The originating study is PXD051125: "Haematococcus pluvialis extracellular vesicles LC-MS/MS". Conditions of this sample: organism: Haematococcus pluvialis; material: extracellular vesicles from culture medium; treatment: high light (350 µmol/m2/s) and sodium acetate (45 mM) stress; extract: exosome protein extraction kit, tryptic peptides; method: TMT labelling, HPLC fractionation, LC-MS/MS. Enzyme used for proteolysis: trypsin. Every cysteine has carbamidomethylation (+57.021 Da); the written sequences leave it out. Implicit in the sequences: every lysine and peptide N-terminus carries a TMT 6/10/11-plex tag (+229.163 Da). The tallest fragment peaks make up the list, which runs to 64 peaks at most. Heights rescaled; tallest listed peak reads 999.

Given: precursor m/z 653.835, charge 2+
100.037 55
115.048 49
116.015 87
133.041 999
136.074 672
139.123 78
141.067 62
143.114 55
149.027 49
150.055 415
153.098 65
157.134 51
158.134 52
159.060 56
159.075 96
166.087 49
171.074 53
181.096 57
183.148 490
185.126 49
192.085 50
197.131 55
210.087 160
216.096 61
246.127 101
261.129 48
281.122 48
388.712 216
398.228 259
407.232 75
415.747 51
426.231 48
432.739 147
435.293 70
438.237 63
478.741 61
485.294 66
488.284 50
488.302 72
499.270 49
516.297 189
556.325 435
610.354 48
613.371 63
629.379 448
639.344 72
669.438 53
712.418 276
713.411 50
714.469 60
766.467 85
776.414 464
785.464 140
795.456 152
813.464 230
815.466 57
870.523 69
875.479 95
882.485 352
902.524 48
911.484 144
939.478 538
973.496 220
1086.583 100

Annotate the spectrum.
b4 556.325
b6 712.418
b7 813.464
b8 973.496
b7-18 795.456
b9 1086.583
b3 485.294

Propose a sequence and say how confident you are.
* TPGAVGTCLAM (confidence 99%)

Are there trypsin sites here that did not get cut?
No, none.

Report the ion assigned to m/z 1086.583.
m/z 1086.583, ion b9, the first 9 residues (TPGAVGTCL), charge 1+.

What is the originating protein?
Golgi apparatus protein 1 (HaLaN_05313, A0A699YL69, Haematococcus lacustris), residues 657 to 667.

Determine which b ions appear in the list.
b3, b4, b6, b7, b8 and b9.